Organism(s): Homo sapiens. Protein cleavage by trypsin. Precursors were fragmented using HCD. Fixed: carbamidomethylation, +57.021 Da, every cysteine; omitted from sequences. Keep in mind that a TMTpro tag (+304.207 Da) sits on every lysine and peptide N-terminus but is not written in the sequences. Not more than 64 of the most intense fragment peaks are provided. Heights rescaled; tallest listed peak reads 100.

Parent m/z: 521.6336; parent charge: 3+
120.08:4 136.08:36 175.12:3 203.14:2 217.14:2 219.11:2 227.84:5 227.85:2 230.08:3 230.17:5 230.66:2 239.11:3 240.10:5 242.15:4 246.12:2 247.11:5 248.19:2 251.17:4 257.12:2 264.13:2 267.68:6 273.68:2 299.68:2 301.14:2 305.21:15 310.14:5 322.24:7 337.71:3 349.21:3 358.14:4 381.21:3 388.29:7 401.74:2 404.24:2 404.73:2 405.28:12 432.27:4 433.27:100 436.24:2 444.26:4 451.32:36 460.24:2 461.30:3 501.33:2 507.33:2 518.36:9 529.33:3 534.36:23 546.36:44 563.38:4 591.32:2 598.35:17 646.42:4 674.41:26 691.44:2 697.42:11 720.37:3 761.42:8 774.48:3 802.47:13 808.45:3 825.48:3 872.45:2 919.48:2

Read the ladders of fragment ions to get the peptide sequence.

The neutral mass of the precursor (m/z 521.6336, 3+) is 1561.879 Da.

y fragments, read from the C-terminus, starting with one water and one proton (19.018):
y1 451.32: +432.30 = K(+304.21)
y2 598.35: +147.03 = M(+15.99)
y3 761.42: +163.07 = Y
Gap between the last y ion and the whole peptide (MH+): 801.47 = residues not identified by this step

The b-ion series, read from the N-terminus, with a start of 1.007 (one proton):
b1 433.27: +432.26 = Q with the terminal +304.21
b2 546.36: +113.09 = L/I
b3 674.41: +128.05 = Q
b4 802.47: +128.06 = Q
MH+ minus water minus the last b ion: 742.41 = residues not identified by this step

matched_peptide = QIQQYM(ox)K; calculated_mass = 1561.878 Da. Caveat: nothing in these steps tells L from I.

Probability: 0.99
Peak labels:
136.08 → imm Y
242.15 → internal IQ
257.12 → internal QQ
267.68 → y(2)-CH4SO 2+
299.68 → y(2) 2+
305.21 → tag ion
349.21 → y(3)-CH4SO 2+
381.21 → y(3) 2+
405.28 → a(1)
433.27 → b(1)
451.32 → y(1)
518.36 → a(2)
529.33 → b(2)-NH3
534.36 → y(2)-CH4SO
546.36 → b(2)
598.35 → y(2)
646.42 → a(3)
674.41 → b(3)
697.42 → y(3)-CH4SO
761.42 → y(3)
774.48 → a(4)
802.47 → b(4)
825.48 → y(4)-CH4SO
872.45 → y(4)-NH3